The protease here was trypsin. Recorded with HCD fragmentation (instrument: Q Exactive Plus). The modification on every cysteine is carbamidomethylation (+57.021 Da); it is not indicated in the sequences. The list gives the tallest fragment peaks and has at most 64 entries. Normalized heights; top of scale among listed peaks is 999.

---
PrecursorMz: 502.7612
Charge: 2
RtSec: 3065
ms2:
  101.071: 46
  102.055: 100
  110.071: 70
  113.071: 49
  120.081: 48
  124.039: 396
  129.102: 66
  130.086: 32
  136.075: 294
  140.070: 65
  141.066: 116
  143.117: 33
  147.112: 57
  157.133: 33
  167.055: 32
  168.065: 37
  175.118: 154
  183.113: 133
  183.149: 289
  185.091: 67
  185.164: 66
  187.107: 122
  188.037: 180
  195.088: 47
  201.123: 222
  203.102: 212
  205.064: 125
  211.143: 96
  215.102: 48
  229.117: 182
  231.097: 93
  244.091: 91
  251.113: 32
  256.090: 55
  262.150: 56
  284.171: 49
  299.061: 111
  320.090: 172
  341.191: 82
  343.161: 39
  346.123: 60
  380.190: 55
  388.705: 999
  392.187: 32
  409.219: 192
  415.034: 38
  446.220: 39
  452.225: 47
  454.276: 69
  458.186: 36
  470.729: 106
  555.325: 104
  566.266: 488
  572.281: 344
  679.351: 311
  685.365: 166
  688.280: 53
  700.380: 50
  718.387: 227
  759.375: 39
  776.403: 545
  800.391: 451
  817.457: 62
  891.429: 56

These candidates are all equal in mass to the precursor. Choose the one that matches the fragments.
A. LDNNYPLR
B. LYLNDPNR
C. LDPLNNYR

Candidate C. Matching the b and y ions to the spectrum gives 7 for A, 3 for B and 9 for C.

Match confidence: 99%
Labelled peaks: 175.118 -> y1; 452.225 -> y3; 566.266 -> y4; 679.351 -> y5; 776.403 -> y6; 388.705 -> y6 2+; 891.429 -> y7; 446.220 -> y7 2+; 229.117 -> b2; 759.375 -> y6-NH3; 380.190 -> y6-NH3 2+; 201.123 -> a2; 136.075 -> imm Y
Looks chimeric with: TEDVNEVYTLGHK, charge 3, m/z 502.25; its peaks: 147.112 -> y1; 231.097 -> b2; 284.171 -> y2; 341.191 -> y3; 346.123 -> b3; 454.276 -> y4; 555.325 -> y5; 688.280 -> b6; 718.387 -> y6; 817.457 -> y7